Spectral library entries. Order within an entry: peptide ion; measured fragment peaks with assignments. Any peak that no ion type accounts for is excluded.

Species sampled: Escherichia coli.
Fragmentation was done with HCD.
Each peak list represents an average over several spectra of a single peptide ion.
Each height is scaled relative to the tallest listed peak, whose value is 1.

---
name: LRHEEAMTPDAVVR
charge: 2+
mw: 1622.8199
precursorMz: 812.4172
moz: [110.072, 112.087, 158.092, 175.119, 213.087, 253.166, 257.161, 267.109, 270.193, 274.187, 284.123, 390.226, 407.252, 444.293, 484.735, 519.267, 536.295, 590.774, 626.291, 639.347, 648.309, 656.374, 665.337, 675.828, 677.823, 719.347, 725.364, 736.373, 747.361, 755.874, 757.419, 803.414, 803.906, 867.412, 888.460, 951.439, 959.498, 968.464, 1088.541, 1180.541, 1217.585, 1251.575, 1350.645, 1354.642, 1421.717, 1449.716]
intensity: [0.10, 0.03, 0.05, 0.54, 0.03, 0.32, 0.10, 0.05, 0.23, 0.04, 0.06, 0.05, 0.04, 1.00, 0.05, 0.04, 0.13, 0.09, 0.16, 0.03, 0.05, 0.12, 0.14, 0.06, 0.15, 0.06, 0.03, 0.03, 0.07, 0.04, 0.08, 0.12, 0.36, 0.07, 0.08, 0.04, 0.22, 0.11, 0.21, 0.67, 0.13, 0.07, 0.09, 0.35, 0.09, 0.13]
assignment: ["imm H", "imm R-NH3", "y1-NH3", "y1", "internal PD", "b2-NH3", "y2-NH3", "internal HE", "b2", "y2", "internal PDA", "b3-NH3", "b3", "y4", "b8²⁺", "b4-NH3", "b4", "b10²⁺", "b11²⁺", "y6-NH3", "b5-NH3", "y6", "b5", "b12²⁺", "y12²⁺", "b6-NH3", "b13²⁺", "b6", "y13-NH3²⁺", "y13²⁺", "y7", "parent-H2O²⁺", "parent-NH3²⁺", "b7", "y8", "b8-NH3", "y9", "b8", "y10", "b10", "y11", "b11", "b12", "y12", "a13", "b13"]
Confidence: 99%